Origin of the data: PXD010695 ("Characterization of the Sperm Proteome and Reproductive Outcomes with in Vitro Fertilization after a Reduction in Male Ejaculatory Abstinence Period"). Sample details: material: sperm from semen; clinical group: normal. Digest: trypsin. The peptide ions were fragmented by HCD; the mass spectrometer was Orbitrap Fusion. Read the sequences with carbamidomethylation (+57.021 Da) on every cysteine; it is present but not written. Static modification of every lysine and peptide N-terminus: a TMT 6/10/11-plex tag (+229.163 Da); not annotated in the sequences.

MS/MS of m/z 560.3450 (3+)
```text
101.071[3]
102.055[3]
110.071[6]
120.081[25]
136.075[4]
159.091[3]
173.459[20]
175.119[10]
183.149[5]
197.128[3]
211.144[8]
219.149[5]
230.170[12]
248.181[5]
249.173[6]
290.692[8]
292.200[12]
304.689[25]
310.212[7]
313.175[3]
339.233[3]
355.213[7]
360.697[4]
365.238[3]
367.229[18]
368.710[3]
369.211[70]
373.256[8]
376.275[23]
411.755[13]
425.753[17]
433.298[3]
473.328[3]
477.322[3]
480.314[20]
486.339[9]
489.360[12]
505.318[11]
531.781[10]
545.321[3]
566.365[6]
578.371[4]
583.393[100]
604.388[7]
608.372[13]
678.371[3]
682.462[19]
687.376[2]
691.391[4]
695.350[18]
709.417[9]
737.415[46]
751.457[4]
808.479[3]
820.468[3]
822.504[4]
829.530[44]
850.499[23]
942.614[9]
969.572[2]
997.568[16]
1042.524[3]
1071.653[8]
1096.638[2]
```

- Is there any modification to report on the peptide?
  Negative.

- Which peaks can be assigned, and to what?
    175.12 y1 +R
  373.26 y3 +VV
  486.34 y4 +L
  583.39 y5 +P
  292.20 y5++
  682.46 y6 +V
  829.53 y7 +F
  942.61 y8 +I
  1071.65 y9 +E
  367.23 b1 +H
  480.31 b2 +L
  608.37 b3 +Q
  304.69 b3++
  737.42 b4 +E
  369.21 b4++
  850.50 b5 +I
  425.75 b5++
  997.57 b6 +F
  1096.64 b7 +V
  566.37 y5-NH3
  360.70 b4-NH3++
  339.23 a1
  709.42 a4
  822.50 a5
  969.57 a6
  183.15 PL-CO internal
  197.13 VP internal
  211.14 PL internal
  310.21 VPL internal
  101.07 imm Q
  102.06 imm E
  110.07 imm H
  120.08 imm F
  230.17 intact tag

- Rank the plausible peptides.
  HLQEIFVPLVVR
Match probability: 99%
Lower-ranked matches: none

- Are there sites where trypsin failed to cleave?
  Zero.

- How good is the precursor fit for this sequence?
  The calculated m/z is 560.3450, so the error is -0.1 ppm.